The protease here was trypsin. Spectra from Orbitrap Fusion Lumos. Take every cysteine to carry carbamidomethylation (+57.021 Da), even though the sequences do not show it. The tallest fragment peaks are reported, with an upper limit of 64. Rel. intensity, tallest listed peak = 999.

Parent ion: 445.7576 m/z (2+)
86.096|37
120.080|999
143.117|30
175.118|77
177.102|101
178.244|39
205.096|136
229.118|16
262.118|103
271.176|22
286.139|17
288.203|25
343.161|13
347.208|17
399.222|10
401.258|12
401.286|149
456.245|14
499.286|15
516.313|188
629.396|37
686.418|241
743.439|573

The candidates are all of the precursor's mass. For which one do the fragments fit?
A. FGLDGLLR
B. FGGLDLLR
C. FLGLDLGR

FGGLDLLR, candidate B.

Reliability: 99%
Peaks accounted for: 175.118 [y1] | 288.203 [y2] | 401.286 [y3] | 516.313 [y4] | 629.396 [y5] | 686.418 [y6] | 743.439 [y7] | 205.096 [b2] | 262.118 [b3] | 271.176 [y2-NH3] | 499.286 [y4-NH3] | 177.102 [a2] | 229.118 [int. LD] | 286.139 [int. GLD] | 343.161 [int. GGLD] | 399.222 [int. GLDL] | 86.096 [imm. L/I] | 120.080 [imm. F]